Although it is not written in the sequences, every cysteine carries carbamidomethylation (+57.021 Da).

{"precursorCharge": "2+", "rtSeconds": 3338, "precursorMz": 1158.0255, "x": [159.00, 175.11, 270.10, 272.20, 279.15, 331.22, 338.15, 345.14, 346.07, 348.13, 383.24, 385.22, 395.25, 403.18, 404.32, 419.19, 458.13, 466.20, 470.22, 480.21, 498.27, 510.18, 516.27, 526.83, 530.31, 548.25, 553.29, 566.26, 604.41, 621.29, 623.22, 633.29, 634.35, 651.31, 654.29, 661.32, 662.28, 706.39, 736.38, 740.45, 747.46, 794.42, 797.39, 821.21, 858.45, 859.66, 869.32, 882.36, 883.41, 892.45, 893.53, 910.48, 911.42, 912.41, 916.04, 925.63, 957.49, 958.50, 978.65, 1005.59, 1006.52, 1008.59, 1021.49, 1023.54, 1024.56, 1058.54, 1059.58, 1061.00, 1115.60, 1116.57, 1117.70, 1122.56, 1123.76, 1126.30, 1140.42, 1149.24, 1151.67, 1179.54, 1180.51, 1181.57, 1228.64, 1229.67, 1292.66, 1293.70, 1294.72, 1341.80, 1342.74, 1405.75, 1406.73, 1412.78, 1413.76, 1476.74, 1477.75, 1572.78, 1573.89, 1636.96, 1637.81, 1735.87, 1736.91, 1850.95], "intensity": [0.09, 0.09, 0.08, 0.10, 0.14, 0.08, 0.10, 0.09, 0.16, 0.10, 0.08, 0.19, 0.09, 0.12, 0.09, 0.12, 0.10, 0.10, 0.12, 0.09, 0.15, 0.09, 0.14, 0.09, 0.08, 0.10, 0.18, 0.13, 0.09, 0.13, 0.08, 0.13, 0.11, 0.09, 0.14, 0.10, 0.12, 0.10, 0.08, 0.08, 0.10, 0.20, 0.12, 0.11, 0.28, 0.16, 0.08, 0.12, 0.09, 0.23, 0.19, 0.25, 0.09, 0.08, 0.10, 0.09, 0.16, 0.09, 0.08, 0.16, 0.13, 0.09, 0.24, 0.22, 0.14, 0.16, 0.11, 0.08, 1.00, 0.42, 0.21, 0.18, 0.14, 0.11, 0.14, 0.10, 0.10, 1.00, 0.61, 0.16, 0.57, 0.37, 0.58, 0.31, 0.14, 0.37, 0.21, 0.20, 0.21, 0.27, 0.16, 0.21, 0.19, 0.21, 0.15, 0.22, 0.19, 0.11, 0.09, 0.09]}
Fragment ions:
175.11 y1 +R
338.15 y2 +Y
466.20 y3 +Q
553.29 y4 +S
654.29 y5 +T
858.45 y7 +GM(ox)
1021.49 y8 +Y
1122.56 y9 +T
1179.54 y10 +G
1292.66 y11 +L
1405.75 y12 +L
1476.74 y13 +A
1636.96 y14 +C
272.20 b3 +IGT
516.27 b5 +ED
910.48 b8 +YCA
1023.54 b9 +L
383.24 b4-H2O
498.27 b5-H2O
661.32 b6-H2O
892.45 b8-H2O
1005.59 b9-H2O
651.31 a6
882.36 a8
1149.24 prec-H2O++
911.42 b8 13C
1006.52 b9-H2O 13C
1024.56 b9 13C
1123.76 y9 13C
1180.51 y10 13C
1293.70 y11 13C
1406.73 y12 13C
1477.75 y13 13C
1637.81 y14 13C
First choice: IGTEDYCALLGTYGM(ox)TSQYR
Confidence: almost certain
Monoisotopic mass: 2314.0246 Da
Explained intensity: 42%
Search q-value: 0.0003
Protein: Pentacotripeptide-repeat region of PRORP domain-containing protein (Tb09.211.3720, Q38DD7)
Observed mass: 2314.036 Da
Residues whose order the peaks leave open: I1-T3, E4-D5, G14-M15

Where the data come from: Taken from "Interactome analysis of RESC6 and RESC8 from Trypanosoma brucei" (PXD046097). Sample source (organism): Trypanosoma brucei. Experimental condition: strain: procyclic form 29-13; material: mitochondrial extract; extract: streptavidin pulldown of biotinylated proteins; genotype: RESC6-TurboID, RESC14 RNAi. Cleaved with trypsin. Peptides were fragmented with HCD and the spectra were recorded on Orbitrap Fusion Lumos. Fragment tolerance: 0.5 m/z.